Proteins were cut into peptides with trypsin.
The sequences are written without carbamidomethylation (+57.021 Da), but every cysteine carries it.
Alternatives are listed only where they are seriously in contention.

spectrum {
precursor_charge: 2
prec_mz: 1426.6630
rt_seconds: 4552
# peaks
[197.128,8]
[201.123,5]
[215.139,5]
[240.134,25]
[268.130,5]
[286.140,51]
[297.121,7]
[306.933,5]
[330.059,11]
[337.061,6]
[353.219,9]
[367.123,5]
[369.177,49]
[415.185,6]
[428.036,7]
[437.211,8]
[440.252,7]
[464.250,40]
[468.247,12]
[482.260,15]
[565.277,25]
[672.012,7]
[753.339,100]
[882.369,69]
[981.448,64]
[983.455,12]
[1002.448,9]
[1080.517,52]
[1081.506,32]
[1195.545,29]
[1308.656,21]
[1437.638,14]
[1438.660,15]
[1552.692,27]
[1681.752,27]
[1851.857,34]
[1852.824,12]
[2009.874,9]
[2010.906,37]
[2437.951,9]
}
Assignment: EGVITVEDGTGLEDELDVVEGMQFDR - highly likely, 90%
Modified residues: none
Precursor mass error: +1.6 ppm
Backbone bonds with an ion: 12 of 25
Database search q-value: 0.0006
Precursor neutral mass: 2851.311 Da
Order not fixed by the main ion series: E1-V3, I4-D8, G9-T10, G11-L12, D14-L16, G21-M22, F24-R26
Explained peaks: {"y6": 753.339, "y7": 882.369, "y8": 981.448, "y9": 1080.517, "b3": 286.140, "y16": 1851.857, "y10": 1195.545, "y13": 1552.692, "y14": 1681.752, "y4": 565.277, "b5-H2O": 482.260, "b10-H2O": 983.455, "y18": 2009.874, "internal IT-H2O": 197.128, "y3": 437.211, "internal GLED": 415.185, "internal IT": 215.139, "internal TV": 201.123, "b3-H2O": 268.130}